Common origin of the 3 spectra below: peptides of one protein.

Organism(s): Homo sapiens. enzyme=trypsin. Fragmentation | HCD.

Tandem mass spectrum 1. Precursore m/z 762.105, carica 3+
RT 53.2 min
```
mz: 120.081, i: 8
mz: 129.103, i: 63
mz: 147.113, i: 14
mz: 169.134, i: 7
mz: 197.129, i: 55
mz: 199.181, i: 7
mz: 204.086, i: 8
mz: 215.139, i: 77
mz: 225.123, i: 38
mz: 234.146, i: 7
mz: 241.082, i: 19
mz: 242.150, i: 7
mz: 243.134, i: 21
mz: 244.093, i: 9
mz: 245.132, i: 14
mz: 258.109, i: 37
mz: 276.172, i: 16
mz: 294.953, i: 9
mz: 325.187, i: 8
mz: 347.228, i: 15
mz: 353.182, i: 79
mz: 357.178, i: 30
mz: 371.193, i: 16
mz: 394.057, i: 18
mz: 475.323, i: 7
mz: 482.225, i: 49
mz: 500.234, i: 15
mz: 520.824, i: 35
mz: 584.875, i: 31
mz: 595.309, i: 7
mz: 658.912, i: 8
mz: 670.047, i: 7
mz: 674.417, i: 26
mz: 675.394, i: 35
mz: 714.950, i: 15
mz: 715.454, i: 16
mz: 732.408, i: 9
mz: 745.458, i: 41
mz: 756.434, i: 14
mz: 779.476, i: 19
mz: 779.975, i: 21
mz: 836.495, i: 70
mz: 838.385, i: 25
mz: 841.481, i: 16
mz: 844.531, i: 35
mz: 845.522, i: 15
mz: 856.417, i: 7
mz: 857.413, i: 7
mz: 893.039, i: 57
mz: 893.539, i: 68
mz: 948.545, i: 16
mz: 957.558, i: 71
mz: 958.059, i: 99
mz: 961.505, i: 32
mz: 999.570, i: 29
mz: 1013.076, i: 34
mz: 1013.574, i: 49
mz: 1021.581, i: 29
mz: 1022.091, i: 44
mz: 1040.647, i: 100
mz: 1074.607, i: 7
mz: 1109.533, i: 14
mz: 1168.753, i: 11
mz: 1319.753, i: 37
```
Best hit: ELQELNELFKPVVAAQKISK - 99%
What each peak is: 120.081 imm F; 129.103 y1-H2O; 147.113 y1; 169.134 int(PV-CO); 197.129 int(PV); 215.139 a2; 225.123 b2-H2O; 234.146 y2; 242.150 int(LQ); 243.134 b2; 244.093 int(NE); 258.109 int(QE); 276.172 int(FK); 347.228 y3; 353.182 b3-H2O; 357.178 int(ELN); 371.193 b3; 475.323 y4; 482.225 b4-H2O; 500.234 b4; 520.824 y10(2+); 584.875 y11(2+); 595.309 b5-H2O; 674.417 y6; 714.950 y13(2+); 715.454 y13(2+)+i; 745.458 y7; 756.434 precursor-NH3(3+); 779.476 y14(2+); 779.975 y14(2+)+i; 836.495 y15(2+); 838.385 b7-H2O; 844.531 y8; 856.417 b7; 893.039 y16(2+); 893.539 y16(2+)+i; 948.545 y17-H2O(2+); 957.558 y17(2+); 958.059 y17(2+)+i; 1013.076 y18-NH3(2+); 1013.574 y18-NH3(2+)+i; 1021.581 y18(2+); 1022.091 y18(2+)+i; 1040.647 y10; 1168.753 y11

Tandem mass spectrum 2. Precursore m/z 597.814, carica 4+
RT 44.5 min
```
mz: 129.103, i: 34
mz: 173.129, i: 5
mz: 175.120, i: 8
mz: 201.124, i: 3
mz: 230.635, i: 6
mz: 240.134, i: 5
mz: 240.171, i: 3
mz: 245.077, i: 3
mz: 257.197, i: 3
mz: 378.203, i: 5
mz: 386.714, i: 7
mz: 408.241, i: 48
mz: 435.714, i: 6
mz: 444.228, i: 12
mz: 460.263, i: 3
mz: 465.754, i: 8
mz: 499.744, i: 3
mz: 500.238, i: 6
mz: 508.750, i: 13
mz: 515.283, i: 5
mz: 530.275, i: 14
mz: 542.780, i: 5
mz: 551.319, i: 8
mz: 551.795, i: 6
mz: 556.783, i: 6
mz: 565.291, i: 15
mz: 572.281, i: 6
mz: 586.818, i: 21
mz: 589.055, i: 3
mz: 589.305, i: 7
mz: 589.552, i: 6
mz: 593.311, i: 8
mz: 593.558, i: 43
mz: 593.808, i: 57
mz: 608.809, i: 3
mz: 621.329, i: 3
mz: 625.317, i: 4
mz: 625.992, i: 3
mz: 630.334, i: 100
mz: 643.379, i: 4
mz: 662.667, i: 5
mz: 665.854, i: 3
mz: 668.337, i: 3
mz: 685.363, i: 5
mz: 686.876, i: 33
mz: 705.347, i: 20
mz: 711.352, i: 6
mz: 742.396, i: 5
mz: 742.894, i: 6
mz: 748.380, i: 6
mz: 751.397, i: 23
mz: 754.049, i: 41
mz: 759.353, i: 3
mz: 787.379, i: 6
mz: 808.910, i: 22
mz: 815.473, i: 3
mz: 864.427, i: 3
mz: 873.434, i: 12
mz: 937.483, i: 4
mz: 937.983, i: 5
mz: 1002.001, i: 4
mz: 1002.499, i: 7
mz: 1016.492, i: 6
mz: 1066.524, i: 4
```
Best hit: KKEEKEDEISLEDLIERER - 99%
What each peak is: 129.103 b2(2+); 173.129 int(IS-CO); 175.120 y1; 201.124 int(IS); 230.635 y3(2+); 240.171 b2-NH3; 245.077 int(ED); 257.197 b2; 378.203 b6-NH3(2+); 386.714 b6(2+); 408.241 y6(2+); 435.714 b7-NH3(2+); 444.228 b7(2+); 460.263 y3; 465.754 y7(2+); 499.744 b8-H2O(2+); 500.238 b8-NH3(2+); 508.750 b8(2+); 515.283 b4; 530.275 y8(2+); 556.783 b9-NH3(2+); 565.291 b9(2+); 572.281 y4-NH3; 586.818 y9(2+); 589.305 y4; 593.311 precursor-H2O(4+); 593.558 precursor-NH3(4+); 593.808 precursor-NH3(4+)+i; 608.809 b10(2+); 621.329 y10-H2O(2+); 625.317 y15(3+); 630.334 y10(2+); 643.379 b5; 668.337 y16(3+); 685.363 y5-NH3; 686.876 y11(2+); 711.352 y17(3+); 742.396 y12-H2O(2+); 742.894 y12-H2O(2+)+i; 751.397 y12(2+); 754.049 y18(3+); 787.379 b13(2+); 808.910 y13(2+); 815.473 y6; 864.427 y14-H2O(2+); 873.434 y14(2+); 937.483 y15(2+); 937.983 y15(2+)+i; 1002.001 y16(2+); 1002.499 y16(2+)+i; 1016.492 b8; 1066.524 y17(2+)

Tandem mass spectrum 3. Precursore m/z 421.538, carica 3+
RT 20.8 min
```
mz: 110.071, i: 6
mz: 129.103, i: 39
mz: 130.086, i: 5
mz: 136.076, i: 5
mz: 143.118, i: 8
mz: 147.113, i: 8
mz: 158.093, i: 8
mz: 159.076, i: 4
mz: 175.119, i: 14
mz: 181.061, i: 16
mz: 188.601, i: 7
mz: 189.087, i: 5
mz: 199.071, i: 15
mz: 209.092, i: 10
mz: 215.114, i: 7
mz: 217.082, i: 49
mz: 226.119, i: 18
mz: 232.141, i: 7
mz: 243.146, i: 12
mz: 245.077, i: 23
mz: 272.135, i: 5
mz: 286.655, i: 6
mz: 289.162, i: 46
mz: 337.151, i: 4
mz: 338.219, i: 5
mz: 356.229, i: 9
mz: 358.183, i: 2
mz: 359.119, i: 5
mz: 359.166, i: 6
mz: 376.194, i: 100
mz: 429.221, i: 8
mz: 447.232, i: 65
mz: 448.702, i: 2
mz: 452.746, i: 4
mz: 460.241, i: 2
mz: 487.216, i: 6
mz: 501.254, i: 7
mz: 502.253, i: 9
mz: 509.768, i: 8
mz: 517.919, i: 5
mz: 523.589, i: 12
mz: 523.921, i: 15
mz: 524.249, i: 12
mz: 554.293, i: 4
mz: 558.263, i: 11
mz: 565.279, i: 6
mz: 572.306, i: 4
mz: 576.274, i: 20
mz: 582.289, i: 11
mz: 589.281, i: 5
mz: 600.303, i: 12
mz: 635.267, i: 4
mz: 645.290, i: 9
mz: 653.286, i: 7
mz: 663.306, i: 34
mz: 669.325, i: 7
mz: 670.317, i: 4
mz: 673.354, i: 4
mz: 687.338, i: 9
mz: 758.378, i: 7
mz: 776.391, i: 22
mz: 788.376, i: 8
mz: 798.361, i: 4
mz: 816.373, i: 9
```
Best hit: DENKLSEASGGR - 99%
What each peak is: 158.093 y1-NH3; 159.076 int(AS); 175.119 y1; 188.601 y4(2+); 215.114 y2-NH3; 217.082 a2; 232.141 y2; 243.146 int(NK); 245.077 b2; 272.135 y3-NH3; 289.162 y3; 356.229 int(NKL); 358.183 y4-H2O; 359.119 b3; 359.166 y4-NH3; 376.194 y4; 429.221 y5-H2O; 447.232 y5; 452.746 y9(2+); 487.216 b4; 501.254 y10-NH3(2+); 509.768 y10(2+); 558.263 y6-H2O; 565.279 y11-H2O(2+); 572.306 a5; 576.274 y6; 582.289 b5-H2O; 600.303 b5; 645.290 y7-H2O; 663.306 y7; 669.325 b6-H2O; 687.338 b6; 758.378 y8-H2O; 776.391 y8; 788.376 a7; 798.361 b7-H2O; 816.373 b7

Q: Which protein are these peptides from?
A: Zinc finger CCCH domain-containing protein 15 (ZC3H15, Q8WU90).

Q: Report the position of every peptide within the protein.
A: ELQELNELFKPVVAAQKISK (77-96), KKEEKEDEISLEDLIERER (222-240), DENKLSEASGGR (363-374).

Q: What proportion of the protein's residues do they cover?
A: The protein has 426 residues and they cover 51 of them (12%).